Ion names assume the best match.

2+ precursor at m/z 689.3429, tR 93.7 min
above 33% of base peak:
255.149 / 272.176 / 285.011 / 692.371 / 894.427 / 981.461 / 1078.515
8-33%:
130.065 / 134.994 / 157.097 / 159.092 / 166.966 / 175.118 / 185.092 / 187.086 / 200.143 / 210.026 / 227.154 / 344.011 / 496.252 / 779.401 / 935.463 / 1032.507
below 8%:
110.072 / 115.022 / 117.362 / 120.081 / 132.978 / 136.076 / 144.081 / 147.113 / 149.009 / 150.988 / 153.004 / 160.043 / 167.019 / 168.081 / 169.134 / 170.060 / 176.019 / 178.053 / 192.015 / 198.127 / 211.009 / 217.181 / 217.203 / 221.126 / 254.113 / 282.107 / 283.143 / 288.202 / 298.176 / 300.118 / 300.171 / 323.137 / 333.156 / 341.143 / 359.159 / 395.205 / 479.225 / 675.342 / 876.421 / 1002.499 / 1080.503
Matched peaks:
175.118	y1 +R
395.205	y3 +GY
496.252	y4 +T
692.371	y6 +PV
779.401	y7 +S
894.427	y8 +S(fo)
981.461	y9 +S
1078.515	y10 +P
300.171	b2 +WL
479.225	y4-NH3
675.342	y6-NH3
876.421	y8-H2O
272.176	a2
157.097	internal-PS-CO
185.092	internal-PS
282.107	internal-PSS(fo)-H2O
298.176	internal-LPS
300.118	internal-PSS(fo)
136.076	Y immonium
159.092	W immonium
First choice: WLPSS(fo)SPVTGYR
Reliability: 90%
Monoisotopic mass: 1376.6725 Da; Explained intensity: 54%; Cleavages seen: 8 of 11; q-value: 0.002; Order not shown by the fragments: W1-L2, P7-V8, G10-Y11

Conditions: Proteins were proteolysed with trypsin. The measurements were made on Q Exactive HF.